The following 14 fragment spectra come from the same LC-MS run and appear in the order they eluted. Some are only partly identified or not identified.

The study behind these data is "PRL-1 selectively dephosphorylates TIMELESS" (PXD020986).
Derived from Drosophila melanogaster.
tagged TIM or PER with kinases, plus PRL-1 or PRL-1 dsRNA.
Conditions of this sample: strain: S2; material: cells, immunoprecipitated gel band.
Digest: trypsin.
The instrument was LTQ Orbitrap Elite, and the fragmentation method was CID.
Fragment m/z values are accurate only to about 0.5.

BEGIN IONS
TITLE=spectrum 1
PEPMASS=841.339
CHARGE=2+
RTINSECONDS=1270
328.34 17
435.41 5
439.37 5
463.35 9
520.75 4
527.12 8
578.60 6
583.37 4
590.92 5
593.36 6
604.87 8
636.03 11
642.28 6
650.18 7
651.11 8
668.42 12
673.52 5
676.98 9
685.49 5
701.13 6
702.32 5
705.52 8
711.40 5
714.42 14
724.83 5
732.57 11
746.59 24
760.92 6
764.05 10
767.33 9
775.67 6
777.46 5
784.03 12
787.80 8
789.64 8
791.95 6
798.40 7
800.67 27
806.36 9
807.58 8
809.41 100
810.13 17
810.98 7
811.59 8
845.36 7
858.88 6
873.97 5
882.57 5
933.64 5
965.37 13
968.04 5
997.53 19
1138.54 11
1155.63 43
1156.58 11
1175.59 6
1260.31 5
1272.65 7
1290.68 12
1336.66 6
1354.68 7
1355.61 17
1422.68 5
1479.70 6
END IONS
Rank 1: IM[+15.9949]EHPEEDQTQHGD
Probability: 70%
Fragment matches: 328.34 [y3] | 439.37 [y4-NH3] | 527.12 [b4] | 578.60 [y10++] | 668.42 [y6-NH3] | 685.49 [y6] | 711.40 [y12++] | 746.59 [b12++] | 800.67 [y7] | 882.57 [b7] | 997.53 [b8] | 1138.54 [y10-NH3] | 1155.63 [y10] | 1156.58 [y10 13C] | 1336.66 [b11-H2O] | 1354.68 [b11]

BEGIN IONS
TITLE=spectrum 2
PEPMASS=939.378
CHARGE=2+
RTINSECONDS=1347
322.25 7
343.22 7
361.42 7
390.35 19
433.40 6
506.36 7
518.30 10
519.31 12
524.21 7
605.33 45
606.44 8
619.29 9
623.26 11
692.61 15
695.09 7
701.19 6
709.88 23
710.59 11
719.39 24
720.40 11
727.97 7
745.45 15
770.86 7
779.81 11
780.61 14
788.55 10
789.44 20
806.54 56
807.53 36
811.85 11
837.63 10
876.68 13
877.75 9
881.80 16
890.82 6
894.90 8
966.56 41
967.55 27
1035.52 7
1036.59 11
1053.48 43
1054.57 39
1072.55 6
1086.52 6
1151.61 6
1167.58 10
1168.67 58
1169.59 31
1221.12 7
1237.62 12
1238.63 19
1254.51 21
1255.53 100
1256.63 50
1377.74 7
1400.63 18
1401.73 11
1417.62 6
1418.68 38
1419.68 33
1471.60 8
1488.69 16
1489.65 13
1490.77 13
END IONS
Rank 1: VSDSAYSN[+0.9840]SC[+57.0215]SNSQSQR
Probability: 95%
Fragment matches: 361.42 [a4] | 390.35 [y3] | 518.30 [y4] | 605.33 [y5] | 606.44 [y5 13C] | 623.26 [b6] | 709.88 [y12++] | 710.59 [b7] | 719.39 [y6] | 720.40 [y6 13C] | 745.45 [y13++] | 788.55 [y7-H2O] | 806.54 [y7] | 807.53 [y7 13C] | 837.63 [y15-H2O++] | 966.56 [y8] | 967.55 [y8 13C] | 1035.52 [y9-H2O] | 1036.59 [y9-NH3] | 1053.48 [y9] | 1072.55 [b10] | 1151.61 [y10-NH3] | 1168.67 [y10] | 1169.59 [y10 13C] | 1237.62 [y11-H2O] | 1238.63 [y11-NH3] | 1255.53 [y11] | 1256.63 [y11 13C] | 1400.63 [y12-H2O] | 1401.73 [y12-H2O 13C] | 1418.68 [y12] | 1419.68 [y12 13C] | 1488.69 [b14]

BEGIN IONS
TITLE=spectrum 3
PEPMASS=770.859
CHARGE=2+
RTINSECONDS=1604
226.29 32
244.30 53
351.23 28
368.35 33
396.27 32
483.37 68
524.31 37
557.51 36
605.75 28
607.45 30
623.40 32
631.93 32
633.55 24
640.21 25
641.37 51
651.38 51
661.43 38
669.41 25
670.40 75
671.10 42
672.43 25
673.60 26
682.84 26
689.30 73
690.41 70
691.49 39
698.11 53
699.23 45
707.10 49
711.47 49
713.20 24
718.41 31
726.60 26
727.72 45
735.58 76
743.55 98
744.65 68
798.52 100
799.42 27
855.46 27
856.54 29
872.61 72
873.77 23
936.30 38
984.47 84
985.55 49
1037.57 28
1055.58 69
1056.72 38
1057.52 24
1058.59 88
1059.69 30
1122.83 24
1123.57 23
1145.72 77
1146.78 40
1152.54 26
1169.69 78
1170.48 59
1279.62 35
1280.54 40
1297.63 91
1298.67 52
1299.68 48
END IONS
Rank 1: [+57.0215]-GGSHSWEGEANKPK
Probability: 50%
Other candidates: GGSH[+57.0215]SWEGEANKPK, 25%
Fragment matches for the first candidate: 226.29 [y2-H2O] | 244.30 [y2] | 368.35 [a4] | 396.27 [b4] | 483.37 [b5] | 557.51 [y5] | 651.38 [b6-H2O] | 669.41 [b6] | 726.60 [y7-NH3] | 743.55 [y7] | 798.52 [b7] | 799.42 [b7 13C] | 855.46 [b8] | 872.61 [y8] | 873.77 [y8 13C] | 984.47 [b9] | 985.55 [b9 13C] | 1037.57 [b10-H2O] | 1055.58 [b10] | 1056.72 [b10 13C] | 1058.59 [y9] | 1059.69 [y9 13C] | 1145.72 [y10] | 1146.78 [y10 13C] | 1152.54 [b11-NH3] | 1169.69 [b11] | 1297.63 [b12] | 1298.67 [b12 13C]

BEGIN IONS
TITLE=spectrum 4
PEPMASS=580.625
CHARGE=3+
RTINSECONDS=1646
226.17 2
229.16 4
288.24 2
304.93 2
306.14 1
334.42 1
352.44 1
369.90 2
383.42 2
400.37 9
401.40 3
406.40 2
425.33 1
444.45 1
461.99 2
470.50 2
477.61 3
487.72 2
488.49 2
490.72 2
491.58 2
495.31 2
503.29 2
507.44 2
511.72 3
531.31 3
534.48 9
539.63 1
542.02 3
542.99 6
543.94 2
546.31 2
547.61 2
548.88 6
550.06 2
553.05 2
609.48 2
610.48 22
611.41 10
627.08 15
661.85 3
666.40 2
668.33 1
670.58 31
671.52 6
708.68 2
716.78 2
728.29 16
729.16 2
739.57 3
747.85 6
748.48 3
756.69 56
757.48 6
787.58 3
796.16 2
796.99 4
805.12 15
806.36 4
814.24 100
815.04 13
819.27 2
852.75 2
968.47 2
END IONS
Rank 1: LN[+0.9840]GDSNANTNKPLPQR
Probability: 85%
Fragment matches: 229.16 [b2] | 400.37 [y3] | 477.61 [y8++] | 534.48 [y9++] | 610.48 [y5] | 611.41 [y5 13C] | 627.08 [y11++] | 670.58 [y12++] | 728.29 [y13++] | 756.69 [y14++] | 787.58 [b8] | 805.12 [y15-H2O++] | 814.24 [y15++]

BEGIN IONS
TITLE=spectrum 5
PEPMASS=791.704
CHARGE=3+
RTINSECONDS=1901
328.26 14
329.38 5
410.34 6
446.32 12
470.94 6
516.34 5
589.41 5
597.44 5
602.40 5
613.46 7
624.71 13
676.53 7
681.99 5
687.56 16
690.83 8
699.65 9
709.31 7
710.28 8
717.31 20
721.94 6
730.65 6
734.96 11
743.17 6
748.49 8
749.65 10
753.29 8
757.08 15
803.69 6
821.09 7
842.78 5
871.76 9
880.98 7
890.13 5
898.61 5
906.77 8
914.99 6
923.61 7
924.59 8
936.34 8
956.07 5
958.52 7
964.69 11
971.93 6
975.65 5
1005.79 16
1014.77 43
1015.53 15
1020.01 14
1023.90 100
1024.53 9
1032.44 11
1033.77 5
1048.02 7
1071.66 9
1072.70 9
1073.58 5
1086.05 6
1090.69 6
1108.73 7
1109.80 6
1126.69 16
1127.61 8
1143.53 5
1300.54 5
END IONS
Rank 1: NNVPTGGSNVSVSQGGN[+0.9840]GNSVGQNK
Probability: 80%
Other candidates: NNVPTGGSNVSVSQGGNGN[+0.9840]SVGQNK, 5%
Fragment matches for the first candidate: 328.26 [b3] | 446.32 [y4] | 624.71 [y13++] | 710.28 [b8-NH3] | 717.31 [y15++] | 871.76 [b19++] | 914.99 [b20++] | 924.59 [y20++] | 958.52 [y10-NH3] | 964.69 [b21++] | 1014.77 [y22-H2O++] | 1023.90 [y22++] | 1032.44 [y11] | 1126.69 [b12] | 1127.61 [b12 13C]

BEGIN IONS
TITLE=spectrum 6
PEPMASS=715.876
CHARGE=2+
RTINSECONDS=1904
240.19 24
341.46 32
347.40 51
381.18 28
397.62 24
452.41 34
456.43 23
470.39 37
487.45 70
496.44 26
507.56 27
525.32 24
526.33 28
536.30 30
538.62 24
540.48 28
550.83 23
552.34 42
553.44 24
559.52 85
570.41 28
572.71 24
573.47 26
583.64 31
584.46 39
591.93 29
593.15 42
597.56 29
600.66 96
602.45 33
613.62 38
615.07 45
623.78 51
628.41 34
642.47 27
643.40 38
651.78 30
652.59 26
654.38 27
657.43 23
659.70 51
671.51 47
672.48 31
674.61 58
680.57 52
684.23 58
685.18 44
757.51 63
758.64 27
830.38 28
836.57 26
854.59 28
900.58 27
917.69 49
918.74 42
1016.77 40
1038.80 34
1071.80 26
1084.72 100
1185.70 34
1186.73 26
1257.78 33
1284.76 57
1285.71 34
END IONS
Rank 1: LAETVSRPS[+27.9949]DTVK
Probability: 85%
Fragment matches: 347.40 [y3] | 496.44 [b5-H2O] | 559.52 [y10++] | 573.47 [a6] | 657.43 [y6-NH3] | 659.70 [y12++] | 674.61 [y6] | 757.51 [b7] | 758.64 [b7 13C] | 830.38 [y7] | 836.57 [b8-H2O] | 854.59 [b8] | 900.58 [y8-NH3] | 917.69 [y8] | 1016.77 [y9] | 1084.72 [b10] | 1185.70 [b11] | 1186.73 [b11 13C] | 1284.76 [b12] | 1285.71 [b12 13C]

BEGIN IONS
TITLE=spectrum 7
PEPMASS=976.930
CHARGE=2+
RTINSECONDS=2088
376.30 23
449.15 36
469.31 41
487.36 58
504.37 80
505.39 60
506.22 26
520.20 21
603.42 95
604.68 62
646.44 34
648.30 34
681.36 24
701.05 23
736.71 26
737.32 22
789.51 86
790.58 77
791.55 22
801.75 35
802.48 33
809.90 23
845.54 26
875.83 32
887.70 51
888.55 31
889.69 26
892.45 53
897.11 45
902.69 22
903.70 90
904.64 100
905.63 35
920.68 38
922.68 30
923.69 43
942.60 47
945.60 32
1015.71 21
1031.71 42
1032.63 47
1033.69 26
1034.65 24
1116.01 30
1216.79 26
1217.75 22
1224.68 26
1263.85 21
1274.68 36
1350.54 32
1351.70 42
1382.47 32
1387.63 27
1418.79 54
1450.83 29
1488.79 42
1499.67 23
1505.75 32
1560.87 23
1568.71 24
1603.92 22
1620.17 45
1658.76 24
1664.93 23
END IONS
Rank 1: [+57.0215]-NYNSGSGGQQNWVQNSR
Probability: 75%
Fragment matches: 376.30 [y3] | 449.15 [b3] | 504.37 [y4] | 603.42 [y5] | 737.32 [b7] | 789.51 [y6] | 809.90 [y15++] | 903.70 [y7] | 1031.71 [y8] | 1216.79 [y10] | 1217.75 [y10 13C] | 1350.54 [b12] | 1560.87 [b14-NH3]

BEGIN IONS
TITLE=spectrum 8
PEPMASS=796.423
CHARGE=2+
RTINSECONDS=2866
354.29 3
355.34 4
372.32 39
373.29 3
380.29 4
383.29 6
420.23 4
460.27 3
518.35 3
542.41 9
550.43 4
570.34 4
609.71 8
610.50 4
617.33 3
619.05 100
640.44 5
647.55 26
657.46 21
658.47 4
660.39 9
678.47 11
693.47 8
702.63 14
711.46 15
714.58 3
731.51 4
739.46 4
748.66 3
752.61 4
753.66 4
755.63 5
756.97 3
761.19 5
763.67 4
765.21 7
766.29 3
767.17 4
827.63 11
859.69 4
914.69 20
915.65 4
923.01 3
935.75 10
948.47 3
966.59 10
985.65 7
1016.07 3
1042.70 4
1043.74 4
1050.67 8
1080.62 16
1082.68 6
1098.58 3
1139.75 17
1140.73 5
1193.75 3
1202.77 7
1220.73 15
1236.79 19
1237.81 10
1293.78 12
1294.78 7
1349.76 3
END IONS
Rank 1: GLQGPPGASGLN[+0.9840]GIPGAK
Probability: 99%
Fragment matches: 354.29 [y4-H2O] | 355.34 [y4-NH3] | 372.32 [y4] | 373.29 [y4 13C] | 542.41 [y6] | 550.43 [b6] | 619.05 [y14++] | 640.44 [y7-NH3] | 647.55 [y15++] | 657.46 [y7] | 658.47 [y7 13C] | 660.39 [b8-H2O] | 678.47 [b8] | 702.63 [y16-H2O++] | 711.46 [y16++] | 752.61 [y8-H2O] | 827.63 [y9] | 914.69 [y10] | 915.65 [y10 13C] | 935.75 [b11] | 985.65 [y11] | 1042.70 [y12] | 1050.67 [b12] | 1139.75 [y13] | 1140.73 [y13 13C] | 1202.77 [b14-H2O] | 1220.73 [b14] | 1236.79 [y14] | 1237.81 [y14 13C] | 1293.78 [y15] | 1294.78 [y15 13C]

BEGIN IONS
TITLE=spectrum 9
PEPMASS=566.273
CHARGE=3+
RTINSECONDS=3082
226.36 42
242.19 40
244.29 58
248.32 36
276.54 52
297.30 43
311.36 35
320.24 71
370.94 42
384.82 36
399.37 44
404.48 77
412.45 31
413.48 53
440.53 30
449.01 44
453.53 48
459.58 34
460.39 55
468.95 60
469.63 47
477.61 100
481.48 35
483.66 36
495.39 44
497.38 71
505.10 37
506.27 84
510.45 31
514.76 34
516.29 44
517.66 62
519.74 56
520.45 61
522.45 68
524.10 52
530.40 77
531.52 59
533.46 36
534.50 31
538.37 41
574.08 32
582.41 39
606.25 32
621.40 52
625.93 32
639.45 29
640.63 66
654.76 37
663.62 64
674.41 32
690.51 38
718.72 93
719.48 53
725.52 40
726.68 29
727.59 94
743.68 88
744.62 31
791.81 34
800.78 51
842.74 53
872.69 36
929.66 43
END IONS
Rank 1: [+57.0215]-RGGSHSWEGEANKPK
Probability: 25%
Other candidates: RGGSH[+57.0215]SWEGEANKPK, 25%
Fragment matches for the first candidate: 244.29 [y2] | 413.48 [b7++] | 506.27 [b9++] | 606.25 [b11++] | 639.45 [b6] | 663.62 [b12++] | 727.59 [b13++]

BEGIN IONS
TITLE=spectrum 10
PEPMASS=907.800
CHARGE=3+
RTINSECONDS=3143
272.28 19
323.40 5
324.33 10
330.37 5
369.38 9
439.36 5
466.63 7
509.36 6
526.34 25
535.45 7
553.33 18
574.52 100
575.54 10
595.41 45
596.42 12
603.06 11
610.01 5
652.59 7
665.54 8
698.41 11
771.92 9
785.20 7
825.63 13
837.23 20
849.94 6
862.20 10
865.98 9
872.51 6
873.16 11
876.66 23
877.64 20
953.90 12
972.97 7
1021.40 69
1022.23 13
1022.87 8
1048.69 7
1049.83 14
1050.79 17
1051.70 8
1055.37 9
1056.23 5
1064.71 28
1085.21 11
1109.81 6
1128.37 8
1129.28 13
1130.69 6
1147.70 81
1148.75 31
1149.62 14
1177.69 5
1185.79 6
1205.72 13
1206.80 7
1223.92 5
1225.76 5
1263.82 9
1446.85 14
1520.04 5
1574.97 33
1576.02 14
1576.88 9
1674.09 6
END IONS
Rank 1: [+57.0215]-FFNSKPVTAPAELDPPKTEPPEPR
Probability: 70%
Fragment matches: 272.28 [y2] | 324.33 [a2] | 439.36 [b7++] | 535.45 [b4-H2O] | 553.33 [b4] | 595.41 [y5] | 596.42 [y5 13C] | 825.63 [y7] | 837.23 [y15++] | 872.51 [y16++] | 953.90 [y8] | 972.97 [y18++] | 1021.40 [y19++] | 1049.83 [b9] | 1050.79 [y9] | 1051.70 [y9 13C] | 1055.37 [b19-H2O++] | 1085.21 [y20++] | 1130.69 [y10-NH3] | 1147.70 [y10] | 1148.75 [y10 13C] | 1185.79 [y22++] | 1225.76 [b22++] | 1574.97 [b14]

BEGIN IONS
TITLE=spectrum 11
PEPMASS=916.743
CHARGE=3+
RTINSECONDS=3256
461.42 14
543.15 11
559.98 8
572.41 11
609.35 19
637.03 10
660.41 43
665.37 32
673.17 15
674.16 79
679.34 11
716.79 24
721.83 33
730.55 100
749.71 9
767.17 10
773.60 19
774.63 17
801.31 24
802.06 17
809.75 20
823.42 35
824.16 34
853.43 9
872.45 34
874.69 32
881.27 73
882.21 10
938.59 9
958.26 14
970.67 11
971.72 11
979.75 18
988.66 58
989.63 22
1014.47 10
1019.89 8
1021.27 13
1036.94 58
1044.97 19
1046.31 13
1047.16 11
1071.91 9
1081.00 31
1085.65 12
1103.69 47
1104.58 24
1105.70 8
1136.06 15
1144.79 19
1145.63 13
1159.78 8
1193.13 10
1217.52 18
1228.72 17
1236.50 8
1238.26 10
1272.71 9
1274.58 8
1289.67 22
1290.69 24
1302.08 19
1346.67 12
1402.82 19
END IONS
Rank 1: GGNANEDH[+57.0215]HEVELWDNTIAQNAEK
Probability: 25%
Other candidates: GGNANEDHH[+57.0215]EVELWDNTIAQNAEK, 25%; GGNANEDHHE[+57.0215]VELWDNTIAQNAEK, 15%; GGNANED[+57.0215]HHEVELWDNTIAQNAEK, 5%
Fragment matches for the first candidate: 461.42 [y4] | 559.98 [b10++] | 572.41 [y5-NH3] | 609.35 [b11++] | 660.41 [y6] | 674.16 [b12++] | 730.55 [b13++] | 773.60 [y7] | 823.42 [b14++] | 874.69 [y8] | 881.27 [b15++] | 970.67 [y9-H2O] | 979.75 [b17-H2O++] | 988.66 [y9] | 1044.97 [b18++] | 1046.31 [y17++] | 1085.65 [y10-H2O] | 1103.69 [y10] | 1104.58 [y10 13C] | 1144.79 [b20++] | 1217.52 [b11] | 1272.71 [y11-NH3] | 1289.67 [y11] | 1346.67 [b12] | 1402.82 [y12]

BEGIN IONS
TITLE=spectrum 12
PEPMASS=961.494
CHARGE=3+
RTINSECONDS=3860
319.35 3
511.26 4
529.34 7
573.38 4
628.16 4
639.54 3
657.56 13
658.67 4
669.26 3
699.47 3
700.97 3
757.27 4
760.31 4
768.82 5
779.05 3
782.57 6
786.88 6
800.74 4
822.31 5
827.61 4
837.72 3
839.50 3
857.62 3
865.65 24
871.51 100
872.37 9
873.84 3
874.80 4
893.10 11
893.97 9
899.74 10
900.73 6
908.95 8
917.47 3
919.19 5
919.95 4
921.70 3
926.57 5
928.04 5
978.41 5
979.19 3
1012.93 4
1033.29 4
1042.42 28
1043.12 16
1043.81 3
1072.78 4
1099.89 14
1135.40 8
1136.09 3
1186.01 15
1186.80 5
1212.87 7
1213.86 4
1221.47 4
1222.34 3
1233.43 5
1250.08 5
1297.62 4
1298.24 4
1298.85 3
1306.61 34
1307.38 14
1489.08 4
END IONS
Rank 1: TGLP[+15.9949]GATGEP[+15.9949]GKP[+15.9949]ALC[+57.0215]DLSLIEPLKGDK
Probability: 65%
Fragment matches: 319.35 [y3] | 639.54 [y6-H2O] | 657.56 [y6] | 658.67 [y6 13C] | 782.57 [b9-H2O] | 871.51 [y25+++] | 899.74 [y8] | 900.73 [y8 13C] | 908.95 [y26+++] | 1012.93 [y9] | 1042.42 [y19++] | 1099.89 [y10] | 1135.40 [y21++] | 1186.01 [y22++] | 1212.87 [y11] | 1213.86 [y11 13C] | 1221.47 [y23++] | 1306.61 [y25++]

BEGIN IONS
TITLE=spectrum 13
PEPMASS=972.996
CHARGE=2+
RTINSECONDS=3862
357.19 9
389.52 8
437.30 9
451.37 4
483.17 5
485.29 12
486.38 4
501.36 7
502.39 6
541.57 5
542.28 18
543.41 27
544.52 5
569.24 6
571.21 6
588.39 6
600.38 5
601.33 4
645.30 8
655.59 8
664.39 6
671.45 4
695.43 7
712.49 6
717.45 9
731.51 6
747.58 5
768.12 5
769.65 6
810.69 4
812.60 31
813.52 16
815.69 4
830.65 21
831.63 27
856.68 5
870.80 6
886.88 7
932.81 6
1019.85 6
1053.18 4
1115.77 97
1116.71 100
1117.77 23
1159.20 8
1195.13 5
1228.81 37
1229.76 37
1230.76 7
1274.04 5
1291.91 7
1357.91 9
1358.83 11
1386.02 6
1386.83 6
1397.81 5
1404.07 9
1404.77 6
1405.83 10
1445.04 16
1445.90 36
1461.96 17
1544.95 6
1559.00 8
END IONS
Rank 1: GDTGAVSELPYSLIGPP[+15.9949]GAK
Probability: 35%
Fragment matches: 485.29 [y5] | 486.38 [y5 13C] | 501.36 [b6] | 542.28 [y6] | 588.39 [b7] | 655.59 [y7] | 717.45 [b8] | 812.60 [b9-H2O] | 813.52 [b9-H2O 13C] | 830.65 [b9] | 1115.77 [y11] | 1228.81 [y12] | 1357.91 [y13] | 1386.02 [b14-H2O] | 1404.07 [b14] | 1445.04 [y14]

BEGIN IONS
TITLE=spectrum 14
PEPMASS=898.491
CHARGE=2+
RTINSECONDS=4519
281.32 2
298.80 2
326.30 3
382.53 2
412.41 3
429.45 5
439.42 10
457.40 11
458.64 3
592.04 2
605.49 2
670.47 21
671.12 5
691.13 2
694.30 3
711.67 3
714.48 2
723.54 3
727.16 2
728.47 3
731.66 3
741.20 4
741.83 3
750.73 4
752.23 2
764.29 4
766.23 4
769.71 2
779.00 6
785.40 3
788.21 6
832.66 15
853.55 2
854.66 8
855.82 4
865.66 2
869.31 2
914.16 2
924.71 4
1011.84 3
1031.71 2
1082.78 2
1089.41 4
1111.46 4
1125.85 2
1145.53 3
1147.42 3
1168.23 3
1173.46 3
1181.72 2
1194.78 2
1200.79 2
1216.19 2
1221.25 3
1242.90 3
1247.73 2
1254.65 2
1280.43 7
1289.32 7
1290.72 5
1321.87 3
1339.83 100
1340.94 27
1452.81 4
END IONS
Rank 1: unassigned